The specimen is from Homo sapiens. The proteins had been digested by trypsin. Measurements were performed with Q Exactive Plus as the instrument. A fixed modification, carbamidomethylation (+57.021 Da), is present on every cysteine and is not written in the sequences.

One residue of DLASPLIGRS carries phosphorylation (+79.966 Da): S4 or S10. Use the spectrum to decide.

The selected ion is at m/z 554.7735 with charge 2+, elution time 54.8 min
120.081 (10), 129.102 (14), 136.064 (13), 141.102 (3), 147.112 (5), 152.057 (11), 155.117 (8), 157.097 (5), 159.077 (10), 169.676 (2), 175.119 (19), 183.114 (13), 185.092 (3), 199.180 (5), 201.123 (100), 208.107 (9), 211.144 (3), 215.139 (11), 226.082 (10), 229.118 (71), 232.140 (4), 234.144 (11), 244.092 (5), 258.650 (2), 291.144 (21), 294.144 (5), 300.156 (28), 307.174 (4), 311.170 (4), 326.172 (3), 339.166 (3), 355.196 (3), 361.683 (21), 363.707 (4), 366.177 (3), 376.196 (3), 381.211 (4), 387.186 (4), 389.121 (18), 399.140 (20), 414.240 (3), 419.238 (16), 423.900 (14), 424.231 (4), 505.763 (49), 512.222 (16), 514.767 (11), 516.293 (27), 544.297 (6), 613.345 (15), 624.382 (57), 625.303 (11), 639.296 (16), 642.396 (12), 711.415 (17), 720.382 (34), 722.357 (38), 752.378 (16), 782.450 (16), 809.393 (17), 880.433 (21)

y6++ at 361.683, y3 at 399.140 and y6 at 722.357 can be matched with the modification on S10, but not with it on S4. The modification resides on S10; written in full, DLASPLIGRS[Phospho].

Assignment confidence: very strong
Fragment annotation:
mz,ion
157.097,internal SP-CO
159.077,internal AS
185.092,internal SP
201.123,a2
211.144,internal PL
229.118,b2
300.156,b3
361.683,y6++
387.186,b4
399.140,y3
414.240,y4-H3PO4
512.222,y4
624.382,y6-H3PO4
625.303,y5
711.415,y7-H3PO4
722.357,y6
782.450,y8-H3PO4
809.393,y7
880.433,y8